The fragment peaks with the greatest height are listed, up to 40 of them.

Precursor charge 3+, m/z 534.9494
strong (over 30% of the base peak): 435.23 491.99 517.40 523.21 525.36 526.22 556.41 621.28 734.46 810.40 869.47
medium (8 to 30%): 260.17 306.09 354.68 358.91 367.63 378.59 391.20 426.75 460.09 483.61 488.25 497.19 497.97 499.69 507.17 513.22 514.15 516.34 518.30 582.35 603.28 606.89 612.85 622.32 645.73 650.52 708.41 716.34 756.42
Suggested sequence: KLAE[Carbamidomethyl]QELIETSER [very low]; else KLAEQE[Carbamidomethyl]LIETSER [very low]; else K[Carbamidomethyl]LAEQELIETSER [very low]; else [Carbamidomethyl]-KLAEQELIETSER [very low]
Same sequence; the site is what is uncertain.
Neutral mass: 1601.826 Da
Explained peaks (best match): b8^2 = 491.99, y5 = 621.28, b7^2 = 435.23, b7 = 869.47, y6 = 734.46, b9^2 = 556.41, y5-H2O = 603.28, b10^2 = 606.89, b6 = 756.42, y5 isotope = 622.32, y3 = 391.20, y6-H2O = 716.34, y10^2 = 645.73, b6^2 = 378.59, y6^2 = 367.63, b11^2 = 650.52

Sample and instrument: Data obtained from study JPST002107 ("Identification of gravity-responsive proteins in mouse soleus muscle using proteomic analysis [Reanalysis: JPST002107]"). Taxon: Mus musculus. Experimental condition: strain: C57BL/6J; material: soleus muscle; treatment: hypergravity. The proteins underwent trypsin digestion. Tandem mass spectra were obtained on LTQ Orbitrap Elite. Low-resolution MS/MS; allow 0.5 m/z on fragment masses.